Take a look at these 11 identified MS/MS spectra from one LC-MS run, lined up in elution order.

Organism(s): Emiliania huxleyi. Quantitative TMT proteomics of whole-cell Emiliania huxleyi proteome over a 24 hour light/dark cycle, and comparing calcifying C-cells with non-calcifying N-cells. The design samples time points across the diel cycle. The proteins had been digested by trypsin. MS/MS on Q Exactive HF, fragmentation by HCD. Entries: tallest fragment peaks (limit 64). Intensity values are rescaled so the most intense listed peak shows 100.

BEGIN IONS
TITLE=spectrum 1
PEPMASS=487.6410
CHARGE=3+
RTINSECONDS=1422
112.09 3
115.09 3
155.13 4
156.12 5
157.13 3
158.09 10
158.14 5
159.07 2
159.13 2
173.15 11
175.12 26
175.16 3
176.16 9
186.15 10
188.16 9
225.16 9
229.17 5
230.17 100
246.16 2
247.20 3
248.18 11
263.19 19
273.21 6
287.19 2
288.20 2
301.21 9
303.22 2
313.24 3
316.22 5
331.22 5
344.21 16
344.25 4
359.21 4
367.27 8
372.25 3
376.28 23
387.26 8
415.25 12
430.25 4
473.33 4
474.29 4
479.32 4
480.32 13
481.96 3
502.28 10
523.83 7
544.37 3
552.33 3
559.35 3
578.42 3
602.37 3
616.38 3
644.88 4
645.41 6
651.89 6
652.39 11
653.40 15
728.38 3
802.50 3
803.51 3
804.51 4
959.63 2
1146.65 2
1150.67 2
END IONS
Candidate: [TMT6plex]-NASPEK[TMT6plex]K[TMT6plex]
Chance of being right: 98%
Error: +3.0 ppm
Fragment ions: 230.17 [cleaved tag] | 316.22 [a_1+] | 344.21 [b_1+] | 367.27 [y_2++] | 376.28 [y_1+] | 387.26 [a_2+] | 415.25 [b_2+] | 474.29 [a_3+] | 480.32 [y_4++] | 481.96 [prec-NH3+++] | 502.28 [b_3+] | 523.83 [y_5++] | 559.35 [y_6++] | 728.38 [b_5+] | 959.63 [y_4+]

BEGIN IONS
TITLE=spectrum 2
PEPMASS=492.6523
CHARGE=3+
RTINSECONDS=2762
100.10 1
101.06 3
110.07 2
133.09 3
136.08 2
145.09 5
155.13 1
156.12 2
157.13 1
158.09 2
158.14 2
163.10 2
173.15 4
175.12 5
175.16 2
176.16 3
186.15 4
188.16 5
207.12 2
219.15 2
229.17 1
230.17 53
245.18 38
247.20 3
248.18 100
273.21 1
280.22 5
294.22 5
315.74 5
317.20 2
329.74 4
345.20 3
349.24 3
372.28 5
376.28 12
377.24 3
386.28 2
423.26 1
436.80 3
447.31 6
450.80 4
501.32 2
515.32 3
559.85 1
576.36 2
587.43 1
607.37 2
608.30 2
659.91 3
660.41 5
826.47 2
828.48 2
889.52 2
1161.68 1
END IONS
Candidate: [TMT6plex]-K[TMT6plex]ALEEAK[TMT6plex]
Chance of being right: 90%
Error: +1.6 ppm
Fragment ions: 230.17 [cleaved tag] | 294.22 [b_1++] | 329.74 [b_2++] | 376.28 [y_1+] | 386.28 [b_3++] | 447.31 [y_2+] | 450.80 [b_4++] | 515.32 [b_5++] | 576.36 [y_3+] | 587.43 [b_1+] | 889.52 [y_6+]

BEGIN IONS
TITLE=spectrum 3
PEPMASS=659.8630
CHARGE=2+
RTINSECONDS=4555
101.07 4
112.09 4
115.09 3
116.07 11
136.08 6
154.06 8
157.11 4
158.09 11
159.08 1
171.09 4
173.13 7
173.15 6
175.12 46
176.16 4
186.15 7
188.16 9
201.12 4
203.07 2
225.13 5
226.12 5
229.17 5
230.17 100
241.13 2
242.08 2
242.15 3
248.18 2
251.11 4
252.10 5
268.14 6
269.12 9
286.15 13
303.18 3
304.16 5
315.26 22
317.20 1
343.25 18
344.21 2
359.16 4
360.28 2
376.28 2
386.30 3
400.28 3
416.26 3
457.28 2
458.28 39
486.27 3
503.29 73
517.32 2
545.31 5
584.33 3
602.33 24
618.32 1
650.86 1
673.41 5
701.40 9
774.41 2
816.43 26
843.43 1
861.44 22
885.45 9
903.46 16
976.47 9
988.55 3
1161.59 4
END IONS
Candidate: [TMT6plex]-IDSGVDSLQR
Chance of being right: 99%
Error: +1.8 ppm
Fragment ions: 101.07 [immonium Q] | 112.09 [immonium R-NH3] | 157.11 [y_1-H2O+] | 158.09 [y_1-NH3+] | 173.13 [int. SL-CO] | 175.12 [y_1+] | 201.12 [int. SL] | 203.07 [int. DS] | 230.17 [cleaved tag] | 242.15 [int. LQ] | 286.15 [y_2-NH3+] | 303.18 [y_2+] | 315.26 [a_1+] | 343.25 [b_1+] | 359.16 [int. DSGV] | 416.26 [y_3+] | 458.28 [b_2+] | 486.27 [y_4-NH3+] | 503.29 [y_4+] | 517.32 [a_3+] | 545.31 [b_3+] | 584.33 [b_4-H2O+] | 602.33 [b_4+] | 618.32 [y_5+] | 650.86 [prec-H2O++] | 673.41 [a_5+] | 701.40 [b_5+] | 774.41 [y_7+] | 816.43 [b_6+] | 843.43 [y_8-H2O+] | 861.44 [y_8+] | 885.45 [b_7-H2O+] | 903.46 [b_7+] | 976.47 [y_9+]

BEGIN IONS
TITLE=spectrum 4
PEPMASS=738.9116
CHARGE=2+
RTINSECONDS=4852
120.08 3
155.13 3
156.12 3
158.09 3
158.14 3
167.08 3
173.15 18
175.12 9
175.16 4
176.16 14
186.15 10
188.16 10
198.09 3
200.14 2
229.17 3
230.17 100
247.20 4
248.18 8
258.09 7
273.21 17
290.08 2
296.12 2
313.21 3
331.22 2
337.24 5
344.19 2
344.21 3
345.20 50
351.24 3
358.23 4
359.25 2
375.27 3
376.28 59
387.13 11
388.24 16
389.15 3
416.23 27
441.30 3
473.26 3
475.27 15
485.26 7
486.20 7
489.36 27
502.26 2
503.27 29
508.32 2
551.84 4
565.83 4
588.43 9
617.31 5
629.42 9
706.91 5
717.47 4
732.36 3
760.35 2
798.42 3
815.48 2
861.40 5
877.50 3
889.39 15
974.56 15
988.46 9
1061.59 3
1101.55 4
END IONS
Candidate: [TMT6plex]-DASPC[Carbamidomethyl]EVIK[TMT6plex]
Chance of being right: 99%
Error: +1.8 ppm
Fragment ions: 230.17 [cleaved tag] | 258.09 [int. PC[Carbamidomethyl]] | 290.08 [int. C[Carbamidomethyl]E] | 345.20 [b_1+] | 359.25 [y_1-NH3+] | 376.28 [y_1+] | 387.13 [int. PC[Carbamidomethyl]E] | 388.24 [a_2+] | 389.15 [int. C[Carbamidomethyl]EV] | 416.23 [b_2+] | 475.27 [a_3+] | 485.26 [b_3-H2O+] | 486.20 [int. PC[Carbamidomethyl]EV] | 489.36 [y_2+] | 503.27 [b_3+] | 588.43 [y_3+] | 717.47 [y_4+] | 732.36 [a_5+] | 760.35 [b_5+] | 861.40 [a_6+] | 877.50 [y_5+] | 889.39 [b_6+] | 974.56 [y_6+] | 988.46 [b_7+] | 1061.59 [y_7+] | 1101.55 [b_8+]

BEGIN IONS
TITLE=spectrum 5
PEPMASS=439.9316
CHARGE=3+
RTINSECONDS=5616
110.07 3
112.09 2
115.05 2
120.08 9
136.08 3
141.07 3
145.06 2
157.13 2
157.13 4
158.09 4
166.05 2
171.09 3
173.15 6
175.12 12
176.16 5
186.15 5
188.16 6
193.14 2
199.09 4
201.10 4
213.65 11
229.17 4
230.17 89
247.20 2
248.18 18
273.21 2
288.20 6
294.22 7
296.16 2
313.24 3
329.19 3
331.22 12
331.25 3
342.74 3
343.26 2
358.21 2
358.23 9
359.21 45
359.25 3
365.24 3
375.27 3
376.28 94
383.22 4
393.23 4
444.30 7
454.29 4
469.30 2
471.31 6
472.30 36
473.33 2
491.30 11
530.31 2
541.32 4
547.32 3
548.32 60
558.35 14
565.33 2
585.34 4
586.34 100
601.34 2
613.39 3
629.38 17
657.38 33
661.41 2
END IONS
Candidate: [TMT6plex]-ELNALGDK[TMT6plex]
Chance of being right: 99%
Error: +1.8 ppm
Fragment ions: 230.17 [cleaved tag] | 331.22 [a_1+] | 358.21 [y_5-NH3++] | 359.21 [b_1+] | 359.25 [y_1-NH3+] | 376.28 [y_1+] | 444.30 [a_2+] | 454.29 [b_2-H2O+] | 472.30 [b_2+] | 491.30 [y_2+] | 530.31 [y_3-H2O+] | 548.32 [y_3+] | 558.35 [a_3+] | 586.34 [b_3+] | 629.38 [a_4+] | 657.38 [b_4+] | 661.41 [y_4+]

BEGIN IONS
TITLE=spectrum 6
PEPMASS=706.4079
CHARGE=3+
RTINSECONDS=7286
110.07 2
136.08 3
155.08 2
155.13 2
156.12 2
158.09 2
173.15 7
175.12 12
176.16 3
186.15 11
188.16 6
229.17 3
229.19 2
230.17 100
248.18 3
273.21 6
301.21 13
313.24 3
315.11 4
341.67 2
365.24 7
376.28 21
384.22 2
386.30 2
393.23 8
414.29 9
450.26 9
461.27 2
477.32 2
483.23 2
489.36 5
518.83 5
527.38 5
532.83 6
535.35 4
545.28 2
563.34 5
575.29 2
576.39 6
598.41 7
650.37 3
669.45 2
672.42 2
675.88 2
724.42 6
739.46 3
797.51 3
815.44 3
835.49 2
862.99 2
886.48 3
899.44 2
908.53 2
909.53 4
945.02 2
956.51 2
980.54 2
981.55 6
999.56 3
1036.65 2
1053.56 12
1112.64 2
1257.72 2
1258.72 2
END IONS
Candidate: [TMT6plex]-YGLSGK[TMT6plex]PGC[Carbamidomethyl]YSLK[TMT6plex]
Chance of being right: 99%
Error: +2.8 ppm
Fragment ions: 136.08 [immonium Y] | 230.17 [cleaved tag] | 315.11 [int. PGC[Carbamidomethyl]] | 365.24 [a_1+] | 376.28 [y_1+] | 393.23 [b_1+] | 450.26 [b_2+] | 489.36 [y_2+] | 532.83 [b_6++] | 535.35 [a_3+] | 563.34 [b_3+] | 576.39 [y_3+] | 650.37 [b_4+] | 739.46 [y_4+] | 862.99 [y_12++] | 956.51 [y_6+] | 1053.56 [y_7+]

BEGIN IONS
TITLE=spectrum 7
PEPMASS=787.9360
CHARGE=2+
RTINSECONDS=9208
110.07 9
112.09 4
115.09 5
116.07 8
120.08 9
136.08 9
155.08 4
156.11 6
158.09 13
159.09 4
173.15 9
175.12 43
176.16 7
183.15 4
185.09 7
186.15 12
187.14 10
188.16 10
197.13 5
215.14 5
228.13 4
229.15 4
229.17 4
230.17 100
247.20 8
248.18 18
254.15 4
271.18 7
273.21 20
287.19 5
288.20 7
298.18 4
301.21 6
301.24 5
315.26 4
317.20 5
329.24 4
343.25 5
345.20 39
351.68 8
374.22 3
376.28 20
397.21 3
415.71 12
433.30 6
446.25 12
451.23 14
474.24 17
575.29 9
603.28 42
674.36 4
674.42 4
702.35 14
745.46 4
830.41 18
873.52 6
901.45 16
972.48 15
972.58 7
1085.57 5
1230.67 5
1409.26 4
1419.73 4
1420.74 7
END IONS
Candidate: [TMT6plex]-DEEVQAALTTLR
Chance of being right: 99%
Error: +3.8 ppm
Fragment ions: 112.09 [immonium R-NH3] | 158.09 [y_1-NH3+] | 175.12 [y_1+] | 187.14 [int. LT-CO] | 197.13 [int. LT-H2O] | 215.14 [int. LT] | 228.13 [int. VQ] | 230.17 [cleaved tag] | 271.18 [y_2-NH3+] | 288.20 [y_2+] | 317.20 [a_1+] | 345.20 [b_1+] | 446.25 [a_2+] | 474.24 [b_2+] | 575.29 [a_3+] | 603.28 [b_3+] | 674.36 [a_4+] | 674.42 [y_6+] | 702.35 [b_4+] | 745.46 [y_7+] | 830.41 [b_5+] | 873.52 [y_8+] | 901.45 [b_6+] | 972.48 [b_7+] | 972.58 [y_9+] | 1085.57 [b_8+] | 1230.67 [y_11+]

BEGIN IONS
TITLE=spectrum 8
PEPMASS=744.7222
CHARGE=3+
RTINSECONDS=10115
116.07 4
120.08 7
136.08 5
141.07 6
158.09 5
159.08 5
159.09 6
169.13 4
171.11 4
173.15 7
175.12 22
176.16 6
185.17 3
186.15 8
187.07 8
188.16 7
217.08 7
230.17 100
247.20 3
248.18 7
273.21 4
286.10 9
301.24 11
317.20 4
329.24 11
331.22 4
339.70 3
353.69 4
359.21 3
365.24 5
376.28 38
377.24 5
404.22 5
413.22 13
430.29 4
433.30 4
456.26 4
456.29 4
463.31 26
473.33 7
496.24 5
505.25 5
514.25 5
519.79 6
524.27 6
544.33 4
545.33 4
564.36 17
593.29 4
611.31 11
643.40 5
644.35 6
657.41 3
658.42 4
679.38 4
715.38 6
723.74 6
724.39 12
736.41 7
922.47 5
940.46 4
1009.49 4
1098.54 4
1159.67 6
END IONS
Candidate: [TMT6plex]-FM[Oxidation]SLTDSAVLGEGDTSK[TMT6plex]
Chance of being right: 99%
Error: +2.3 ppm
Fragment ions: 120.08 [immonium F] | 230.17 [cleaved tag] | 376.28 [y_1+] | 377.24 [b_1+] | 463.31 [y_2+] | 524.27 [b_2+] | 564.36 [y_3+] | 593.29 [b_3-H2O+] | 611.31 [b_3+] | 679.38 [y_4+] | 724.39 [b_4+] | 736.41 [y_5+] | 922.47 [y_7+] | 940.46 [b_6+] | 1009.49 [b_7-H2O+] | 1098.54 [b_8+]

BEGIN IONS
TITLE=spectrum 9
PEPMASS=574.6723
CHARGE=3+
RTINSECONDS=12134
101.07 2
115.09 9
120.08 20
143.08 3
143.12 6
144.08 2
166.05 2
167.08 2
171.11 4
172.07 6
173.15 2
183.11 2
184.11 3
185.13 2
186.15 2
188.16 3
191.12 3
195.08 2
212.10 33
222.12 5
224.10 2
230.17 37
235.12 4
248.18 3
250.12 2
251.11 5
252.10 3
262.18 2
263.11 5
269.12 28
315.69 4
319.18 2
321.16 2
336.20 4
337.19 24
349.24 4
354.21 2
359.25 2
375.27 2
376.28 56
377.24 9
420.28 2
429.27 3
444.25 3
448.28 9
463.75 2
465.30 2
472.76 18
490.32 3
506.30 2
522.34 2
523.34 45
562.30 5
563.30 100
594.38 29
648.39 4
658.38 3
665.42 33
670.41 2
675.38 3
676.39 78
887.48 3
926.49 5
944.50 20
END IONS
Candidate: [TMT6plex]-FADLPNGIAAFK[TMT6plex]
Chance of being right: 99%
Error: +1.9 ppm
Fragment ions: 115.09 [int. AA-CO] | 120.08 [immonium F] | 143.08 [int. AA] | 143.12 [int. GI-CO] | 144.08 [int. NG-CO] | 171.11 [int. GI] | 172.07 [int. NG] | 184.11 [int. PN-CO] | 185.13 [int. IA] | 212.10 [int. PN] | 230.17 [cleaved tag] | 262.18 [y_2++] | 269.12 [int. PNG] | 349.24 [a_1+] | 359.25 [y_1-NH3+] | 376.28 [y_1+] | 377.24 [b_1+] | 420.28 [a_2+] | 448.28 [b_2+] | 523.34 [y_2+] | 563.30 [b_3+] | 594.38 [y_3+] | 648.39 [y_4-NH3+] | 658.38 [b_4-H2O+] | 665.42 [y_4+] | 676.39 [b_4+] | 887.48 [b_6+] | 926.49 [b_7-H2O+] | 944.50 [b_7+]

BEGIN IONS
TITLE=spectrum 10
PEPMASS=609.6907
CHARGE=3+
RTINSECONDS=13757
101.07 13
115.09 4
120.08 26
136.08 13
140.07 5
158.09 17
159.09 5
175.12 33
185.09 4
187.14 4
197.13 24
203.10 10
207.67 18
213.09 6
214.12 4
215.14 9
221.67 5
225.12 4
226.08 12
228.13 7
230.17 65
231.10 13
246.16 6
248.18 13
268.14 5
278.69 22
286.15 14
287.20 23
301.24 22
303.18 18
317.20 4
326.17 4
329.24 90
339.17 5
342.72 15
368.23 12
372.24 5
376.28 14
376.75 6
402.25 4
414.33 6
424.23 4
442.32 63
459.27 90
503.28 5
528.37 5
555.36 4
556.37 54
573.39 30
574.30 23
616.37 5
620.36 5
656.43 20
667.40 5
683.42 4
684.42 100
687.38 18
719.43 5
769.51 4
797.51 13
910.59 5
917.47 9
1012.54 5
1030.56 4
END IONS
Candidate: [TMT6plex]-VINQILTEIDGVGAR
Chance of being right: 99%
Error: +2.1 ppm
Fragment ions: 101.07 [immonium Q] | 158.09 [y_1-NH3+] | 175.12 [y_1+] | 187.14 [int. LT-CO] | 197.13 [int. LT-H2O] | 203.10 [int. TE-CO] | 213.09 [int. TE-H2O] | 214.12 [int. GVG] | 215.14 [int. LT] | 228.13 [int. IN] | 230.17 [cleaved tag] | 231.10 [int. TE] | 246.16 [y_2+] | 286.15 [y_3-NH3+] | 301.24 [a_1+] | 303.18 [y_3+] | 329.24 [b_1+] | 402.25 [y_4+] | 414.33 [a_2+] | 442.32 [b_2+] | 459.27 [y_5+] | 528.37 [a_3+] | 556.37 [b_3+] | 574.30 [y_6+] | 656.43 [a_4+] | 667.40 [b_4-NH3+] | 684.42 [b_4+] | 687.38 [y_7+] | 769.51 [a_5+] | 797.51 [b_5+] | 910.59 [b_6+] | 917.47 [y_9+] | 1012.54 [y_10-H2O+] | 1030.56 [y_10+]

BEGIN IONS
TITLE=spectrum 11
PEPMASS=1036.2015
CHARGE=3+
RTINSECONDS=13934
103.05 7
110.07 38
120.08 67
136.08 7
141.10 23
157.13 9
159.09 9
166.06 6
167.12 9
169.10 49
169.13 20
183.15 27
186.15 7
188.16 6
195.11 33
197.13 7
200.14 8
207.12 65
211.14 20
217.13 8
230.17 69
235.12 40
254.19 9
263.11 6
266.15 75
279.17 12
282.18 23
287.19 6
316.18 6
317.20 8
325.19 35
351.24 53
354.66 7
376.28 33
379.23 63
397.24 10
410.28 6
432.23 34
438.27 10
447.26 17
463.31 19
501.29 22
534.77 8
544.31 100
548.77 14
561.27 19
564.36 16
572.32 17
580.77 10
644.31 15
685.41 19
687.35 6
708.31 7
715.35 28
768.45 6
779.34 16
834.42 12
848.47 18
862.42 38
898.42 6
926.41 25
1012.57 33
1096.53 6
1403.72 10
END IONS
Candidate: [TMT6plex]-SDEM[Oxidation]AFPHPVPLNLWDPFGFTSK[TMT6plex]
Chance of being right: 99%
Error: +4.9 ppm
Fragment ions: 110.07 [immonium H] | 120.08 [immonium F] | 159.09 [immonium W] | 230.17 [cleaved tag] | 317.20 [b_1+] | 325.19 [int. PLN] | 376.28 [y_1+] | 432.23 [b_2+] | 438.27 [int. PLNL] | 463.31 [y_2+] | 561.27 [b_3+] | 564.36 [y_3+] | 580.77 [b_8++] | 644.31 [b_4-CH4SO+] | 708.31 [b_4+] | 715.35 [b_5-CH4SO+] | 768.45 [y_5+] | 779.34 [b_5+] | 862.42 [b_6-CH4SO+] | 898.42 [a_6+] | 926.41 [b_6+] | 1012.57 [y_7+] | 1096.53 [b_17++]